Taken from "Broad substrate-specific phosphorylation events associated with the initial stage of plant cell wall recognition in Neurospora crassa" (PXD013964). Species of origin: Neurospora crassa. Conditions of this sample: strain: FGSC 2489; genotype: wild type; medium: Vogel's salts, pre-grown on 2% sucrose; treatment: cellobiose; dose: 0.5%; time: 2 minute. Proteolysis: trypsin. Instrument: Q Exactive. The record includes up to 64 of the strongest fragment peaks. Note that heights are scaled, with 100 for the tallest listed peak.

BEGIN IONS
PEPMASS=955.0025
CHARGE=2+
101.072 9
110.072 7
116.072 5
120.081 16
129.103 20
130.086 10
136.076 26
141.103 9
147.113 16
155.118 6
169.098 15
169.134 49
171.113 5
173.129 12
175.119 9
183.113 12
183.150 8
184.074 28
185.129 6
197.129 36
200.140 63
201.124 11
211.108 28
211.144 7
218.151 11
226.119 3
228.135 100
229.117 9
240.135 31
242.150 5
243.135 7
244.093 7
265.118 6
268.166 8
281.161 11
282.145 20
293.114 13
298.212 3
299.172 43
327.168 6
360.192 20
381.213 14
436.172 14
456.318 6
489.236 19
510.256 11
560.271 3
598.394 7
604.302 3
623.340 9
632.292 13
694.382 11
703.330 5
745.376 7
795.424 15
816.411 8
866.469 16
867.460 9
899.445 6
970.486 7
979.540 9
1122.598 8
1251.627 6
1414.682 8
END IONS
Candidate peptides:
- NLAPVYEE(me)LATALEYAK, probability 80%
- NLAPVYE(me)ELATALEYAK, probability 5%
Species: Neurospora crassa | Observed mass: 1907.990 Da
Fragment annotation (best match): 129.103: y1-H2O; 130.086: y1-NH3; 136.076: immonium Y; 141.103: int AP-CO; 147.113: y1; 169.098: int AP; 169.134: int PV-CO; 185.129: int LA; 197.129: int PV; 200.140: a2; 201.124: y2-NH3; 211.108: b2-NH3; 218.151: y2; 228.135: b2; 243.135: int LE; 265.118: int YE-CO; 268.166: int APV; 281.161: b3-H2O; 282.145: b3-NH3; 293.114: int YE; 299.172: b3; 360.192: int PVY; 381.213: y3; 436.172: int YEE(me); 489.236: int PVYE; 510.256: y4; 623.340: y5; 632.292: int PVYEE(me); 694.382: y6; 745.376: int PVYEE(me)L; 795.424: y7; 866.469: y8; 979.540: y9; 1122.598: y10; 1251.627: y11; 1414.682: y12